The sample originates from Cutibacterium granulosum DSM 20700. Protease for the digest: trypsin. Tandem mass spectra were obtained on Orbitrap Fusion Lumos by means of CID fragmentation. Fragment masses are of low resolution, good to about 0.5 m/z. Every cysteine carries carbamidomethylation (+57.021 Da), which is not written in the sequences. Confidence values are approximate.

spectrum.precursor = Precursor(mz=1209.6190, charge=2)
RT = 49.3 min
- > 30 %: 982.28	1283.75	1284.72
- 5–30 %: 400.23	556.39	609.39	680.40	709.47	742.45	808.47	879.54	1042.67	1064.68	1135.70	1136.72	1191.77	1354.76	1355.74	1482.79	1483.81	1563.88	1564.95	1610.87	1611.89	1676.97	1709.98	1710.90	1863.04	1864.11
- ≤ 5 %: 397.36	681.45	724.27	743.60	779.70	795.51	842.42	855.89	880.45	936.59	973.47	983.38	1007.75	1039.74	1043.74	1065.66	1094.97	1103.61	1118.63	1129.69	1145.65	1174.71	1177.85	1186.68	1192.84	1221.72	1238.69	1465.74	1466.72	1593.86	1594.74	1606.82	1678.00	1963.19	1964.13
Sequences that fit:
1) VIQDPGVVQQAPGSYHWGVPGAR [very high, 99%]
Elemental formula: C109H164N32O31 | Theoretical neutral mass: 2417.2240 Da | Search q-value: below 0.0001 | Order taken from the database: V1-I2, P5-V7, G18-V19, P20-R23
Marked peaks:
982.28,y(19)^2+
1283.75,y(12)
1284.72,y(12) M+1
400.23,y(4)
1354.76,y(13)
1610.87,y(15)
742.45,y(7)
556.39,y(6)
1355.74,y(13) M+1
1135.70,b(11)
1709.98,y(16)
879.54,y(8)
1482.79,y(14)
808.47,b(8)
1042.67,y(9)
1136.72,b(11) M+1
709.47,b(7)
1064.68,b(10)
1611.89,y(15) M+1
1710.90,y(16) M+1
1676.97,b(16)
1863.04,b(17)
1864.11,b(17) M+1
1483.81,y(14) M+1
1593.86,y(15)-NH3
1963.19,y(19)
880.45,y(8) M+1
743.60,y(7) M+1
1129.69,y(10)
1186.68,y(11)
1039.74,y(20)^2+
1043.74,y(9) M+1
1964.13,y(19) M+1
936.59,b(9)
1103.61,y(21)^2+
1594.74,y(15)-NH3 M+1
1118.63,b(11)-NH3
1065.66,b(10) M+1
1465.74,y(14)-NH3
1678.00,b(16) M+1